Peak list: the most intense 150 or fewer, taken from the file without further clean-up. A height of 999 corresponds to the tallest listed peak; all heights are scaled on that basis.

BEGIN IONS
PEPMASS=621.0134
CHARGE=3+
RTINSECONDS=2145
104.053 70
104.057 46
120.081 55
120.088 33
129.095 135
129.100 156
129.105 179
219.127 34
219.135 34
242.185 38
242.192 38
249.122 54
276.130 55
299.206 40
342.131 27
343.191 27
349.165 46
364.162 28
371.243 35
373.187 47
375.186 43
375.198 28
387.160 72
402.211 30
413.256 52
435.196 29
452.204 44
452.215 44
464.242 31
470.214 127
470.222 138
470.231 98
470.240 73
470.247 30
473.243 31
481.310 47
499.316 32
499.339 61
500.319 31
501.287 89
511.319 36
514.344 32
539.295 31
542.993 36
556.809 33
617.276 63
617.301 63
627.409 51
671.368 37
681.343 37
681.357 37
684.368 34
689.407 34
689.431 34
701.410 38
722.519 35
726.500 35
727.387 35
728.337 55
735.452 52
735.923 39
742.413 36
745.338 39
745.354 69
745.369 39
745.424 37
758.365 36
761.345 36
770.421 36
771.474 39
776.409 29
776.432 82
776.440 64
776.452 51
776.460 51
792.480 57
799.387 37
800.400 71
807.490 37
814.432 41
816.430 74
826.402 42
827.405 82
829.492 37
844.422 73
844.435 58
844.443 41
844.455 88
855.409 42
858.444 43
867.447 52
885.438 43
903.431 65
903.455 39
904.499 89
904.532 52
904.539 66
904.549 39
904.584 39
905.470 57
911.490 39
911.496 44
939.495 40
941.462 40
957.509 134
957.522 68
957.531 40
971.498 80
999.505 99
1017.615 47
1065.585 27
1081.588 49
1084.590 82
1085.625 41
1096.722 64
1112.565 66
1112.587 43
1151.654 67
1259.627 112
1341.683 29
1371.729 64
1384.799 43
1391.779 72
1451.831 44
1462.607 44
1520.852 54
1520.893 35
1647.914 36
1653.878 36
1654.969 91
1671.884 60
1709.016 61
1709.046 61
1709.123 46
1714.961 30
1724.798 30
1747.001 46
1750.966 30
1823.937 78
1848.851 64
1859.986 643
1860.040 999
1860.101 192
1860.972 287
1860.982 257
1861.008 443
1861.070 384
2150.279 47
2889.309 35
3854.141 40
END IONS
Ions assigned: y7 (689.41), y8 +S (776.43), y9 +K (904.53), y10 +L (1017.62), y13 +FQV (1391.78), y14 +E (1520.85), b4 (470.22), b5 +F (617.30), b6 +Q (745.35), b6^2+ (373.19), b7 +V (844.42), b8 +L (957.51), b9 +K (1085.63), b13^2+ (735.92), b14^2+ +L (792.48), b15 +A (1654.97), b4-18 (452.22), b6-17 (728.34), b6-18^2+ (364.16), b7-18 (826.40), b7-17 (827.41), b8-18 (939.50), b8-18^2+ (470.24), b13-17^2+ (727.39), a7 (816.43), immonium M (104.05), immonium F (120.08)
Rank 1: [Gln->pyro-Glu]-QTKEFQVLKSLGKLAMG
Probability correct: 0.99
Mods: cyclisation to pyroglutamate on the N-terminus
Formula: C84H141N21O24S
Mass error: +0.2 ppm
Intensity explained: 16%
Bonds covered: 11 of 16
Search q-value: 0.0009
From protein: Beta-galactoside alpha-2,6-sialyltransferase 1 (ST6GAL1, P15907)
Position in protein: 41-57
Order not fixed by the main ion series: Q1-K3, L11-K13, M16-G17

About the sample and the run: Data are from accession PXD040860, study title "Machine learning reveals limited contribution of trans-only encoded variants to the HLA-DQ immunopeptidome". The origin of the sample is Homo sapiens. No protease was added before measurement. MS instrument: TripleTOF 5600.